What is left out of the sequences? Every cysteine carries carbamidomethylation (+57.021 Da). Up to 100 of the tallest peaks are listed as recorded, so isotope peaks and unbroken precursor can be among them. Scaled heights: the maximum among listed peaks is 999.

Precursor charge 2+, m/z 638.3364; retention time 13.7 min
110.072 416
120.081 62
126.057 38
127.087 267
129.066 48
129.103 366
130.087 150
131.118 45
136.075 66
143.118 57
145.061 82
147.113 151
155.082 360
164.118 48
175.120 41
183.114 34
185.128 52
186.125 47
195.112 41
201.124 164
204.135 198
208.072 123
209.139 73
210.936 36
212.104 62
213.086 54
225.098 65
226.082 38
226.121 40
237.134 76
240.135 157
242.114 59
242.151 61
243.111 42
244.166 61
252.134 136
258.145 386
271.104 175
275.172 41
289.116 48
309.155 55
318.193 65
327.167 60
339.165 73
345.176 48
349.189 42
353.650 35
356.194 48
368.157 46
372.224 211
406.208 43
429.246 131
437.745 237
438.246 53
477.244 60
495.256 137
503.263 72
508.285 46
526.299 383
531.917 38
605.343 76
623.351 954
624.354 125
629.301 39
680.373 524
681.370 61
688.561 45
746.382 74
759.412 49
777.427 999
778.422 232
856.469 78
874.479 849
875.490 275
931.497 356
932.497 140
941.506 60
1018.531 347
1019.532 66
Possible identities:
1. SGISGPPGPPGPAGK (confidence 99%)
Theoretical neutral mass: 1274.6619 Da; Precursor error: -2.9 ppm; Explained intensity: 76%; Protein: Collagen alpha-2(I) chain (COL1A2, P08123); Residues: 801-815; Species: Homo sapiens
Marked peaks:
777.427,y_9
623.351,y_7
874.479,y_10
680.373,y_8
258.145,b_3
526.299,y_6
129.103,y_1-H2O
155.082,GP internal
931.497,y_11
1018.531,y_12
875.490,y_10 13C
127.087,GP-CO internal
437.745,y_10(2+)
372.224,y_4
204.135,y_2
201.124,IS internal
240.135,b_3-H2O
147.113,y_1
130.087,y_1-NH3
932.497,y_11 13C
252.134,GPP internal
429.246,y_5
624.354,y_7 13C
145.061,b_2
339.165,SGPP internal
503.263,PPGPPG internal
1019.532,y_12 13C
681.370,y_8 13C
327.167,b_4-H2O
477.244,PPGPAG internal
242.114,SGP internal
309.155,GPPG internal
438.246,y_10(2+) 13C
345.176,b_4
129.066,AG internal
186.125,y_2-H2O
406.208,PGPPG internal
349.189,PPGP internal
195.112,PP internal
275.172,y_3
226.121,GPA internal
183.114,IS-H2O internal

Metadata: Source organism: Homo sapiens. Conditions of this sample: strain: normal human dermal fibroblasts; material: cell culture supernatant (secreted proteins); treatment: untreated control. MS2 fragmentation method: HCD.